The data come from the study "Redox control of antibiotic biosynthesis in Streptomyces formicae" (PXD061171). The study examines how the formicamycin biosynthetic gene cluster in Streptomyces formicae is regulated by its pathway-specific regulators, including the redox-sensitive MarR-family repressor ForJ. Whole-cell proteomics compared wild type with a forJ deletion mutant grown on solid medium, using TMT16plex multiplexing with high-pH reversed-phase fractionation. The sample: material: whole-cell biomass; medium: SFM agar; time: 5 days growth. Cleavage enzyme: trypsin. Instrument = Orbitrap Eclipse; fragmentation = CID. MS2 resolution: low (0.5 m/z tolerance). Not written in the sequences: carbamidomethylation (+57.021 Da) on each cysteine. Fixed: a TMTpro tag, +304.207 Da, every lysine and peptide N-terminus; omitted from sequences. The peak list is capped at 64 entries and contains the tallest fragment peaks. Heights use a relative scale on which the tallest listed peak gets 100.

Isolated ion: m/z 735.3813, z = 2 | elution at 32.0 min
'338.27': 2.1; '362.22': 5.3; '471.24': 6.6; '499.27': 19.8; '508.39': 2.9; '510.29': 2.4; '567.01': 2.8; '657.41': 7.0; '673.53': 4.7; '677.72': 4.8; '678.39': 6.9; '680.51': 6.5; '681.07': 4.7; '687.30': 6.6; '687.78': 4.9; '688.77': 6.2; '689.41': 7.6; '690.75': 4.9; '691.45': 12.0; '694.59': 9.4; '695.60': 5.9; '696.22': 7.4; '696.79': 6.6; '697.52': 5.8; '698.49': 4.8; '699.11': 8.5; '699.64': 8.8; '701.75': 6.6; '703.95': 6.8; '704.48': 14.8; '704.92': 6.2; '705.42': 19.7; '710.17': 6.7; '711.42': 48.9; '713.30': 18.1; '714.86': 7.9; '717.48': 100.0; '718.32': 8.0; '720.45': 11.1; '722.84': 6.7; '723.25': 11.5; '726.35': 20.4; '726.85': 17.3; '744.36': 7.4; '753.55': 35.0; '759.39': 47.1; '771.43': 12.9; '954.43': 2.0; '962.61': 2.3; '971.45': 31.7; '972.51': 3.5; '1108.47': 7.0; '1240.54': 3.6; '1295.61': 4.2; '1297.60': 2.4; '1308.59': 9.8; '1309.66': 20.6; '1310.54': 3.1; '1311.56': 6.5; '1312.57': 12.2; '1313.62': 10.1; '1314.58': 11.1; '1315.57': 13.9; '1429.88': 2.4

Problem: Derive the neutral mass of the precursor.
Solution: 1468.748 Da; that is (m/z − 1.00728) times 2.

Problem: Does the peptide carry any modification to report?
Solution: No, none.

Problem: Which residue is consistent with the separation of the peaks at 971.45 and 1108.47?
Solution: A difference of 137.02 is observed; it matches histidine (H), residue mass 137.06.

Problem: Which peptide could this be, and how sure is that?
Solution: GHPDNHGLYR [0.99]

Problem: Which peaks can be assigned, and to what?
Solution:
338.27,y2
362.22,b1
471.24,a2
499.27,b2
508.39,y4
711.42,b4
726.35,precursor-H2O++
759.39,y6
954.43,y8-NH3
962.61,b6
971.45,y8
972.51,y8 iso1
1108.47,y9
1295.61,b9

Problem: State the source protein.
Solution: Alpha-glucosidase/glycosyl hydrolase (KY5_0699, A0A291Q2K4), residues 246 to 255.